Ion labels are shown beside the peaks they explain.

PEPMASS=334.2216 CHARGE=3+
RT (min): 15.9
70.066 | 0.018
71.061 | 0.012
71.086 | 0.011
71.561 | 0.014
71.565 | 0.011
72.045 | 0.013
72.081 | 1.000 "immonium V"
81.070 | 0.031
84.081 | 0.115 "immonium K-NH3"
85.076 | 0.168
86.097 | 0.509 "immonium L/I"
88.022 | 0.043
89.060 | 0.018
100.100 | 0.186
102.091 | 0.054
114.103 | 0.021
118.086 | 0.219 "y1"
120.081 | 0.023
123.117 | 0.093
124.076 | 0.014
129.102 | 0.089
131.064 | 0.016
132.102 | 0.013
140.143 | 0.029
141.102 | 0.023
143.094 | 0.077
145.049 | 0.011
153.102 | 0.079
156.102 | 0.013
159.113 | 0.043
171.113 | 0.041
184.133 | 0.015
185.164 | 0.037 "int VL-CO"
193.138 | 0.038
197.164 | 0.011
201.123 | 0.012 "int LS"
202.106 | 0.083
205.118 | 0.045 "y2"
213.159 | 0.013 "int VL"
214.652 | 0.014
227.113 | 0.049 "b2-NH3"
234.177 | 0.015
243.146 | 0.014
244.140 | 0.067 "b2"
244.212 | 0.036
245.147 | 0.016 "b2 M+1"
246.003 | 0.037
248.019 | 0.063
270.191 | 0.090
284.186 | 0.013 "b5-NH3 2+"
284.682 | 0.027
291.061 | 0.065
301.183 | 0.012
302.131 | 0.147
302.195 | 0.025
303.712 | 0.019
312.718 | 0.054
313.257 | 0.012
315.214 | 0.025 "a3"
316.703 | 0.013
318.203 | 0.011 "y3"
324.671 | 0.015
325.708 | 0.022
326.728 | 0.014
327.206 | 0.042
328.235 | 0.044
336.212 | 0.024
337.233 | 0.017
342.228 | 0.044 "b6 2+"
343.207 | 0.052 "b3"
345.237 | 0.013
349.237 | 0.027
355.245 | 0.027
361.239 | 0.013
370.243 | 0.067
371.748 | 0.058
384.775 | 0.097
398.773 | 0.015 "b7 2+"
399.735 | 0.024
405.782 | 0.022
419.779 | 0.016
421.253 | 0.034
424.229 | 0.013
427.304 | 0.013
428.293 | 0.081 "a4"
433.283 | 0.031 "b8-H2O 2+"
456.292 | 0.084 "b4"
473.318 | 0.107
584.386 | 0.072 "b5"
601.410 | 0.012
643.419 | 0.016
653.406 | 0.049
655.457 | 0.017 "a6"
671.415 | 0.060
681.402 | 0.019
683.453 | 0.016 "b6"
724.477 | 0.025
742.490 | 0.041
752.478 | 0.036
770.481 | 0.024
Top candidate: SRVLKVLSV
Conf.: confident
Modified residues: none | Chemical formula: C45H85N13O12 | Monoisotopic mass: 999.6441 Da | Mass error: -1.1 ppm | Share of listed intensity explained: 46% | Order not fixed by the main ion series: S1-R2

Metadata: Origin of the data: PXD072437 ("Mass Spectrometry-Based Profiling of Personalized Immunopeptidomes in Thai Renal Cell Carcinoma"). The sample under study is from Homo sapiens. Proteolytic digestion was not part of the sample preparation. MS instrument: Q Exactive HF.